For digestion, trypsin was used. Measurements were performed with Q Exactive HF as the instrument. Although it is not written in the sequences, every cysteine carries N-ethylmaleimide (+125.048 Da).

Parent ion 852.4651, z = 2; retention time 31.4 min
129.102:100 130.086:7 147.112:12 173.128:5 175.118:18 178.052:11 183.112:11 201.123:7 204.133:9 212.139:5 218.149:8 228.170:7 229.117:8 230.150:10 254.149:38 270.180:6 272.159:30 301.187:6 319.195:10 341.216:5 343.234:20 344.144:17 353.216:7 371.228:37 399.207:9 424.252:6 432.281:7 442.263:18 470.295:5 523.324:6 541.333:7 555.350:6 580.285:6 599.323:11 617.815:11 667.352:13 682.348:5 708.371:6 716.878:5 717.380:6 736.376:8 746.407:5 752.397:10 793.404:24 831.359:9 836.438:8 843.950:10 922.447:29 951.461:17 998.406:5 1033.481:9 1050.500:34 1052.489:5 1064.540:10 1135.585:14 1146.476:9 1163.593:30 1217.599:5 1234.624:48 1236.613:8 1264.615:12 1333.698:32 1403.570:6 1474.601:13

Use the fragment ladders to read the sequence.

The precursor m/z of 852.4651 at charge 2+ translates to a neutral mass of 1702.916 Da.

Take water plus a proton (19.018) as the start and read the y series from the C-terminus:
y1 175.118: +156.100 = R
y3 399.207: +224.089 = a gap that could be H + S
y5 599.323: +200.116 = a gap that could be L/I + S, or T + V
y6 736.376: +137.053 = H
y7 793.404: +57.028 = G
y8 922.447: +129.043 = E
y9 1050.500: +128.053 = Q
y10 1163.593: +113.093 = L/I
y11 1234.624: +71.031 = A
y12 1333.698: +99.074 = V
Whole peptide (MH+) minus the last y ion: 370.22 = residues left unassigned

The b ladder begins at 1.007 (a proton) and is read from the N-terminus:
b2 201.123: +200.116 = a gap that could be L/I + S, or T + V
b3 272.159: +71.036 = A
b4 371.228: +99.069 = V
b5 470.295: +99.067 = V
b6 541.333: +71.038 = A

That gives <gap 200.116>AVVALQEGH<gap 200.116><gap 224.089>R; these steps do not settle the rest. L stands for leucine or isoleucine, which have the same mass.

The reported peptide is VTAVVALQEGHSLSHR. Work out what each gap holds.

- VT: calculated 200.116, observed 200.116
- SL: calculated 200.116, observed 200.116
- SH: calculated 224.091, observed 224.089
Peptide mass: 1702.911 Da (calculated).

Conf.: 99%
Ions assigned: 173.128 a(2)+, 175.118 y(1)+, 183.112 b(2)-H2O+, 201.123 b(2)+, 254.149 b(3)-H2O+, 270.180 int(AVV), 272.159 b(3)+, 341.216 int(AVVA), 343.234 a(4)+, 353.216 b(4)-H2O+, 371.228 b(4)+, 399.207 y(3)+, 470.295 b(5)+, 523.324 b(6)-H2O+, 541.333 b(6)+, 599.323 y(5)+, 617.815 y(11)++, 667.352 y(12)++, 708.371 y(13)-NH3++, 716.878 y(13)++, 717.380 y(13)++ iso1, 736.376 y(6)+, 752.397 y(14)++, 793.404 y(7)+, 843.950 prec-NH3++, 922.447 y(8)+, 1033.481 y(9)-NH3+, 1050.500 y(9)+, 1163.593 y(10)+, 1217.599 y(11)-NH3+, 1234.624 y(11)+, 1333.698 y(12)+